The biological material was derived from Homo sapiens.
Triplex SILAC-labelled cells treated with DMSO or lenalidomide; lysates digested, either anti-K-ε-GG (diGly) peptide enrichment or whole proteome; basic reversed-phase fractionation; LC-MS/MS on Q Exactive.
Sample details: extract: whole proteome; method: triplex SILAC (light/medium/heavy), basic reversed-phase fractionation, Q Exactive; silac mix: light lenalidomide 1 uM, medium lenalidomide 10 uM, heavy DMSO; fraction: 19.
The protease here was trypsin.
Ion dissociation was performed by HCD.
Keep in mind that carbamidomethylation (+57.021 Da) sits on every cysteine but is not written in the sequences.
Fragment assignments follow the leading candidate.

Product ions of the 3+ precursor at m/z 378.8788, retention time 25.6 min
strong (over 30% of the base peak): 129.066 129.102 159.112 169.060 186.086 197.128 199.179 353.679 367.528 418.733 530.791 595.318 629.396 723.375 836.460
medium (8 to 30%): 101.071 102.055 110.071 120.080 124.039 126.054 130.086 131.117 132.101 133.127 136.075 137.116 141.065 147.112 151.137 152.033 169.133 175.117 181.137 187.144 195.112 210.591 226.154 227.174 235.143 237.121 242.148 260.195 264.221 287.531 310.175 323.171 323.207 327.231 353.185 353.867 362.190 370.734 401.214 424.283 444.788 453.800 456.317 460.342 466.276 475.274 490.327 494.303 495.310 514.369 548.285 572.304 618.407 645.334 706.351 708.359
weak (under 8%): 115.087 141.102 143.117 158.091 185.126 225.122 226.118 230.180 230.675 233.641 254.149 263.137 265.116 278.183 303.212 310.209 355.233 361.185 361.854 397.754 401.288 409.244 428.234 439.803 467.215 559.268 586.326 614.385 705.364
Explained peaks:
y5	723.375
y6^2	418.733
y4	595.318
b2	186.086
b2-NH3	169.060
y1-H2O	129.102
y5-NH3^2	353.679
y8-NH3^2	530.791
y6	836.460
y3	466.276
Imm-Y	136.075
y5-H2O^2	353.185
y5^2	362.190
y1	147.112
y7^2	475.274
y5-NH3	706.351
Imm-Q	101.071
Imm-E	102.055
y1-NH3	130.086
internal QIL	355.233
y3^2	233.641
y5-H2O	705.364
y2	303.212
a2	158.091
Candidate: GQILQEYRK (confidence 99%)
Mods: none
Chemical formula: C50H83N15O15
Mass error: -4.2 ppm
Share of listed intensity explained: 43%
Cleavages seen: 7 of 8
Species: Homo sapiens
Neutral mass: 1133.615 Da